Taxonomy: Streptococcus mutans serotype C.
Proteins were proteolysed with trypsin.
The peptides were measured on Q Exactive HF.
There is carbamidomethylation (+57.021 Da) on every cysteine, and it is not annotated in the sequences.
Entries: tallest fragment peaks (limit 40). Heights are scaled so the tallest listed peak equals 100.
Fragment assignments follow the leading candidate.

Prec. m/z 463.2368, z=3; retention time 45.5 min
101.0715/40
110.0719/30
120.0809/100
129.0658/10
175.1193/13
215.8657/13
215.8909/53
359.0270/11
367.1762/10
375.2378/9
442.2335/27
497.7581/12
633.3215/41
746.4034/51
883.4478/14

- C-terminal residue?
  It is arginine (R).

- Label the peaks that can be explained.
  y1 175.1193; y3 375.2378; y5 633.3215; y6 746.4034; y7 883.4478; y7++ 442.2335; b2 129.0658; y8-NH3++ 497.7581; a2 101.0715; immonium H 110.0719; immonium F 120.0809

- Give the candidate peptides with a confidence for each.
  GAFTQHIEESLR, firm

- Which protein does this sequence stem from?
  ABC transporter ATP-binding protein (IGS65_002855, A0AAX1K3S8), residues 198 to 209.

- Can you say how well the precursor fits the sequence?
  m/z calculated: 463.2370. Resulting error: -0.4 ppm.

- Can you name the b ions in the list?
  b2.